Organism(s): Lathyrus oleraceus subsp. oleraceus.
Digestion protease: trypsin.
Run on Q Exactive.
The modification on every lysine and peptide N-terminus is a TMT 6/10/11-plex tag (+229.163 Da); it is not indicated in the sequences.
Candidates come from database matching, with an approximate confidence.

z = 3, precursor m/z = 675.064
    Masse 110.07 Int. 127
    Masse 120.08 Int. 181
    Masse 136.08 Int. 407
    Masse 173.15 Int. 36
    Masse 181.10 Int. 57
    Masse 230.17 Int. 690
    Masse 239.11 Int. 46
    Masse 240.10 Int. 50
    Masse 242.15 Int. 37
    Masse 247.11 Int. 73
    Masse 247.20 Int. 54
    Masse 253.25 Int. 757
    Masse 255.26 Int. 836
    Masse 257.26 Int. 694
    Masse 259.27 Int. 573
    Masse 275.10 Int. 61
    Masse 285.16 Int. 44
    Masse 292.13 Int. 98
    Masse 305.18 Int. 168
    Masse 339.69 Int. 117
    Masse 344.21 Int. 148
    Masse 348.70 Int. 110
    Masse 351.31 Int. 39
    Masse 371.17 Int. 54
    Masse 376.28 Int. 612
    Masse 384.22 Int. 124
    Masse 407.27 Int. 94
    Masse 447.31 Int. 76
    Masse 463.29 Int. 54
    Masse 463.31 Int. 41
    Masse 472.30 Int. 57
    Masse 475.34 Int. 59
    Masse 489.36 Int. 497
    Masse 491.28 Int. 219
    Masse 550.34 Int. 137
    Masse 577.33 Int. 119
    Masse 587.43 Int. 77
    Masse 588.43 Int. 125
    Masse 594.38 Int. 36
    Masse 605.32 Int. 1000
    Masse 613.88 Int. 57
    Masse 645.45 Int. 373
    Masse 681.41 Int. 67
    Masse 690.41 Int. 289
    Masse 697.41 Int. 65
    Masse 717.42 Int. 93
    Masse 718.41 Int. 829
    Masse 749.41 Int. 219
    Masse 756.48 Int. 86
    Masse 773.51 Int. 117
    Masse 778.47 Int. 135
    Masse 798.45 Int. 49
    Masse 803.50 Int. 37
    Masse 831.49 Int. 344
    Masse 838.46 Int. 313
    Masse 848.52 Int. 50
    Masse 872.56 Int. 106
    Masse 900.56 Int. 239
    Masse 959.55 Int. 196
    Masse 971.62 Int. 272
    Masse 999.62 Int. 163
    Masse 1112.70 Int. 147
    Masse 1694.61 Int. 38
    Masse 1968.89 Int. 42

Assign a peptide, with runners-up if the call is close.
NFNIIQYQQGVLK
Confidence in the match: 99%

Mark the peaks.
120.08 (F immonium) | 136.08 (Y immonium) | 230.17 (intact tag) | 242.15 (int IQ) | 285.16 (int QGV) | 292.13 (int QY) | 344.21 (b1) | 376.28 (y1) | 463.29 (a2) | 489.36 (y2) | 491.28 (b2) | 577.33 (a3) | 588.43 (y3) | 605.32 (b3) | 645.45 (y4) | 690.41 (a4) | 718.41 (b4) | 756.48 (y5-NH3) | 773.51 (y5) | 803.50 (a5) | 831.49 (b5) | 959.55 (b6)

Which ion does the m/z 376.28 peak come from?
m/z 376.28 = y1; the last residue (K), charge 1+.

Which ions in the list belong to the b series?
b1, b2, b3, b4, b5 and b6.